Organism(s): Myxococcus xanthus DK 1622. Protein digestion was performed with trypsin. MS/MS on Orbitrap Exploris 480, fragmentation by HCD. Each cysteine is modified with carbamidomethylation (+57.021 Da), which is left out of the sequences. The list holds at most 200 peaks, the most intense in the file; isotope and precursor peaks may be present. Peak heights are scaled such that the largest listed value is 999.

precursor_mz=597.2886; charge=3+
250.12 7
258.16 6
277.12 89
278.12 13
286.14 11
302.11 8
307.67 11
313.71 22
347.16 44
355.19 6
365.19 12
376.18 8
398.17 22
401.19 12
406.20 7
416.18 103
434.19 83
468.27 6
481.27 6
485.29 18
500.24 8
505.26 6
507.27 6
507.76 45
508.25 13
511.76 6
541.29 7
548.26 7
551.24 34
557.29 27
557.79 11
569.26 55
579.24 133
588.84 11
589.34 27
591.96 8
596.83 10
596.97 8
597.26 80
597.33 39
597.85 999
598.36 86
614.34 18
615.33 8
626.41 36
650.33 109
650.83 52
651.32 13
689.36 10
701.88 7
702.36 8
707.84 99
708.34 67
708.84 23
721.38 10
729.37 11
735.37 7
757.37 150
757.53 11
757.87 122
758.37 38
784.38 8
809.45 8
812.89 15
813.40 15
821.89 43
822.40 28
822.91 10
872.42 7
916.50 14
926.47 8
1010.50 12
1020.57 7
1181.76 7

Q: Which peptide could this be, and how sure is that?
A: FEVDWVGLDDEPGRR [high, 99%]

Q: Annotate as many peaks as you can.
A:
mz,ion
485.29,y4
614.34,y5 +E
307.67,y5^2
729.37,y6 +D
365.19,y6^2
507.76,y9^2 +GLD
557.29,y10^2 +V
650.33,y11^2 +W
707.84,y12^2 +D
757.37,y13^2 +V
821.89,y14^2 +E
277.12,b2 +FE
376.18,b3 +V
468.27,y4-NH3
812.89,y14-H2O^2
286.14,int GLD
302.11,int DW
401.19,int VDW
278.12,b2 M+1
557.79,y10^2 M+1
650.83,y11^2 M+1
708.34,y12^2 M+1
708.84,y12^2 M+2
757.87,y13^2 M+1
758.37,y13^2 M+2
813.40,y14-H2O^2 M+1
822.40,y14^2 M+1

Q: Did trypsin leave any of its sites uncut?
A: 1, after R14.